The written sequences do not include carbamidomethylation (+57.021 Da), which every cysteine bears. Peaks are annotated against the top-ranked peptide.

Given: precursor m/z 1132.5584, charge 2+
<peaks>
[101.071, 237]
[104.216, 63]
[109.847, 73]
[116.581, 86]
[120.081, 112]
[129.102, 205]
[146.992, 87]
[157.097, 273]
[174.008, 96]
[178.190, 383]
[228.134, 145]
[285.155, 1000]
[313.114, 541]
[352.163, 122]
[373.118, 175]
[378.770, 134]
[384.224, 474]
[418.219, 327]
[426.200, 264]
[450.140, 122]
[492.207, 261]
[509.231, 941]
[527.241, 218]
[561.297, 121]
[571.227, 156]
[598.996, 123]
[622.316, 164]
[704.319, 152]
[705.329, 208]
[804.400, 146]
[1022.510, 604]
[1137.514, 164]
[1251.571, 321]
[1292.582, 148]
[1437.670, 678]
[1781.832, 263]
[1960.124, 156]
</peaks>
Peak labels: 418.219: y3 +WGR; 705.329: y6 +TGE; 804.400: y7 +V; 1022.510: y9 +AF; 1251.571: y11 +ND; 1437.670: y13 +SV; 1781.832: y16 +ACL; 157.097: b2 +GV; 285.155: b3 +Q; 384.224: b4 +V; 129.102: a2; 228.134: int VQ; 101.071: immonium Q; 120.081: immonium F
Possible peptides:
1. GVQVVACLSVNDAFVTGEWGR	very high, 99%
Modifications: only the fixed ones | Molecular formula: C99H154N28O31S | Calculated monoisotopic mass: 2263.1056 Da | Mass error: -1.5 ppm | Share of listed intensity explained: 51% | Cleavages seen: 10 of 20 | Precursor neutral mass: 2263.102 Da | Order not shown by the fragments: G1-V2, A6-L8, S9-V10, N11-D12, A13-F14, T16-E18, W19-R21

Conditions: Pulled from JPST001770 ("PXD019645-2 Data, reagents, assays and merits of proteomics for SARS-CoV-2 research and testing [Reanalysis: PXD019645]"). Digestion protease: trypsin. Acquisition instrument: Orbitrap Fusion Lumos.